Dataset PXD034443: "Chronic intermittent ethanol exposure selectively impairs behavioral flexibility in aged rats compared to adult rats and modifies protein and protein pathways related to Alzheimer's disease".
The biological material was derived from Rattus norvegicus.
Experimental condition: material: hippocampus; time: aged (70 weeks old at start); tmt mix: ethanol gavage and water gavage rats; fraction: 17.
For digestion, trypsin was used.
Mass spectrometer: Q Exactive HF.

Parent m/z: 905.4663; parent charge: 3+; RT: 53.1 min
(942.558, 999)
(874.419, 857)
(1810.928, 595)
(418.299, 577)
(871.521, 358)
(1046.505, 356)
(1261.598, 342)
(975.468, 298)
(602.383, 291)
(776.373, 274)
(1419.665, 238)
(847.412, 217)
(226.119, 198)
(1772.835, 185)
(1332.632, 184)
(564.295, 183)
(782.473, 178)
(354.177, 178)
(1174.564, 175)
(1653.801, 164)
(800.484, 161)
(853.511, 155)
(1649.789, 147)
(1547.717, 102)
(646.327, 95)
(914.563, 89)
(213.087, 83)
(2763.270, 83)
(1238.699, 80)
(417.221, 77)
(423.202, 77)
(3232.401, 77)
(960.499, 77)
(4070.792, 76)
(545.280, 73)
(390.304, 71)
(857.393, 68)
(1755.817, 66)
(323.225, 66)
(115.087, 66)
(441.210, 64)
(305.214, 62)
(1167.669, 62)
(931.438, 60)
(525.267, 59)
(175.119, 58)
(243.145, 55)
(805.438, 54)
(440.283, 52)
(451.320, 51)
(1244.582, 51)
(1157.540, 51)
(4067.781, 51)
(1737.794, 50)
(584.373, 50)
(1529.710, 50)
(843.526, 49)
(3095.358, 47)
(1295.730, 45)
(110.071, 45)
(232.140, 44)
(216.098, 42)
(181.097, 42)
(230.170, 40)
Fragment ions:
175.119  y1 +R
232.140  y2 +G
417.221  y4 +GQ
545.280  y5 +Q
646.327  y6 +T
874.419  y8 +PM
975.468  y9 +T
1046.505  y10 +A
1174.564  y11 +Q
1261.598  y12 +S
1332.632  y13 +A
1419.665  y14 +S
1547.717  y15 +Q
1772.835  y17 +PQ
418.299  b1 +(tmtpro)-L
602.383  b3 +PS
800.484  b5 +PT
871.521  b6 +A
942.558  b7 +A
1167.669  b9 +PQ
1295.730  b10 +Q
857.393  y8-NH3
1157.540  y11-NH3
1529.710  y15-H2O
1755.817  y17-NH3
584.373  b3-H2O
782.473  b5-H2O
853.511  b6-H2O
390.304  a1
843.526  a6
914.563  a7
216.098  internal QS
226.119  internal PQ
354.177  internal PQQ
441.210  internal PQQS
525.267  internal PSPTAA
305.214  tag ion
First choice: (tmtpro)-LPSPTAAPQQSASQATPMTQGQGR [firm, 99%]
Mods: a TMTpro tag on the N-terminus | Error: -0.3 ppm | Explained intensity: 71% | Bond coverage: 18 of 23 | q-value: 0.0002 | Protein: Synapsin-1 (Syn1, P09951) | Residues: 506-529 | Organism: Rattus norvegicus | Neutral mass: 2713.377 Da | Order taken from the database: P2-S3, P4-T5, P8-Q9, P17-M18, G21-Q22